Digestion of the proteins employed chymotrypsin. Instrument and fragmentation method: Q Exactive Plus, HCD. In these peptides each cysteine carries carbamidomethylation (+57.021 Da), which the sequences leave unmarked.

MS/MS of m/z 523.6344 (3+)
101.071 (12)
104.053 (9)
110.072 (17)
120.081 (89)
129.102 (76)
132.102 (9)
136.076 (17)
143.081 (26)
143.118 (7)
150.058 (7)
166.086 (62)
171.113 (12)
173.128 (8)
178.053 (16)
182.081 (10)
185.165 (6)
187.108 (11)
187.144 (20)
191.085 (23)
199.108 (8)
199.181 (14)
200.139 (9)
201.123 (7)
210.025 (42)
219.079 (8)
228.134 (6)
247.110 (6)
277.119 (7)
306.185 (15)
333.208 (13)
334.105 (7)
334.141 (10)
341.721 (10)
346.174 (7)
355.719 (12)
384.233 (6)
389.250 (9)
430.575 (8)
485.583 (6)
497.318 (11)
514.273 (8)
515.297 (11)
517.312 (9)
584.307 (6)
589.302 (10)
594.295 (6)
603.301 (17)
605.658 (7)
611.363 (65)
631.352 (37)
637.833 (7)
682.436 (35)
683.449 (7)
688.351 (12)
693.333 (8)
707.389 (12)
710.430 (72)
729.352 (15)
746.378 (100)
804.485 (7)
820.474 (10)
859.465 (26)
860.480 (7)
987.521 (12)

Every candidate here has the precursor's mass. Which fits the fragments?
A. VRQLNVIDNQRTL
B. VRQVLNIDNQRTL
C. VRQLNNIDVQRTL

VRQLNVIDNQRTL, option A. Totals of matched b and y ions: 12 for A, 9 for B and 7 for C.

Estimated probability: 0.99
What each peak is:
101.071 Imm-Q
120.081 b2-NH3(2+)
132.102 y1
200.139 int LN-CO
228.134 int LN
306.185 b5(2+)
355.719 b6(2+)
384.233 b3
389.250 y3
497.318 b4
517.312 y4
611.363 b5
631.352 y5
682.436 a6
710.430 b6
729.352 y6-NH3
746.378 y6
859.465 y7